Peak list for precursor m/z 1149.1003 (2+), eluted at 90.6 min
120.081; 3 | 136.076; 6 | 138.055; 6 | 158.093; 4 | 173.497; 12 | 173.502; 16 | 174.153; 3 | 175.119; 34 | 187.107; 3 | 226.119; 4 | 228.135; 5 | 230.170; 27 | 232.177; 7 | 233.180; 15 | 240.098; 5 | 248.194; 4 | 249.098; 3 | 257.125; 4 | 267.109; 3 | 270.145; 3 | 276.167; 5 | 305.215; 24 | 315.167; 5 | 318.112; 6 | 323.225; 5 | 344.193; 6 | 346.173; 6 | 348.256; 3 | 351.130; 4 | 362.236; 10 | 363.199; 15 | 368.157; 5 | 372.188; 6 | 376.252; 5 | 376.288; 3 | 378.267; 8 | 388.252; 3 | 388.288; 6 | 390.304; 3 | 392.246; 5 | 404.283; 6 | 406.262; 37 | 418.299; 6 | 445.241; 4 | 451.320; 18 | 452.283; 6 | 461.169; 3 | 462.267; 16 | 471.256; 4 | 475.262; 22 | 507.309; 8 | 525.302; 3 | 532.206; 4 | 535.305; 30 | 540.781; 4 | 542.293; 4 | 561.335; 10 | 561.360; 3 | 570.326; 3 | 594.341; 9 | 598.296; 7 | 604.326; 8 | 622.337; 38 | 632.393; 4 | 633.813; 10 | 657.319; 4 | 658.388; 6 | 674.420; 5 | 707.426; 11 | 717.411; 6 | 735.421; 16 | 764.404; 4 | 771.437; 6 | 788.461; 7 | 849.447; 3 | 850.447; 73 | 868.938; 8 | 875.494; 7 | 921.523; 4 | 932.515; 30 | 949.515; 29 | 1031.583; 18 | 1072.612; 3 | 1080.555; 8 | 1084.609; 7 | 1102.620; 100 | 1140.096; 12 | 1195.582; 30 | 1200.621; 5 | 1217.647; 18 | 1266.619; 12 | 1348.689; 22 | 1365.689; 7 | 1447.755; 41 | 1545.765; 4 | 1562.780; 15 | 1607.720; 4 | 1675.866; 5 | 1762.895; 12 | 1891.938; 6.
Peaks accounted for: 1102.620 y11, 850.447 b5, 1447.755 y14, 622.337 b3, 406.262 b1, 175.119 y1, 535.305 b2, 932.515 y9, 1195.582 b8, 949.515 b6, 305.215 whole tag, 1348.689 y13, 1217.647 y12, 1031.583 y10, 735.421 b4, 462.267 y4, 1562.780 y15, 363.199 y3, 1266.619 b9, 1762.895 y17, 1140.096 p-H2O++, 707.426 a4, 561.335 y5, 594.341 a3, 507.309 a2, 604.326 b3-H2O, 378.267 a1, 1080.555 b7, 875.494 y8, 788.461 y7, 1084.609 y11-H2O, 1365.689 b10, 372.188 int(GSNI), 771.437 y7-NH3, 346.173 y3-NH3, 318.112 int(MDA), 1891.938 y18, 717.411 b4-H2O, 276.167 y2, 228.135 int(NI), 315.167 int(SNI), 1200.621 y12-NH3, 674.420 y6, 1675.866 y16, 921.523 a6, 158.093 y1-NH3, 1545.765 y15-NH3, 445.241 y4-NH3, 461.169 int(DVMD), 187.107 int(VS)
Shortlist: {"(tmtpro)-TESIDVMDAVGSNIVVSTR": 0.99}
PTMs: a TMTpro tag on the N-terminus; Formula: C90[13C]7H166N24[15N]2O35S; Calculated monoisotopic mass: 2296.1905 Da; Precursor mass error: -1.9 ppm; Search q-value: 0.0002; Source protein: NADH-ubiquinone oxidoreductase 75 kDa subunit, mitochondrial (Ndufs1, Q66HF1); Residues: 248-266; Species: Rattus norvegicus; Stretches of unproven order: none

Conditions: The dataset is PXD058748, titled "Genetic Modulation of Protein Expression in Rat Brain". Sample species: Rattus norvegicus. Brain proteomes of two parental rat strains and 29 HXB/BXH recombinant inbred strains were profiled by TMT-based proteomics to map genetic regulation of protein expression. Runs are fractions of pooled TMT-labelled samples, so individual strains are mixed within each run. Sample details: material: whole brain. Proteolytic enzyme: trypsin. Fragmentation by HCD; spectra measured on Orbitrap Fusion.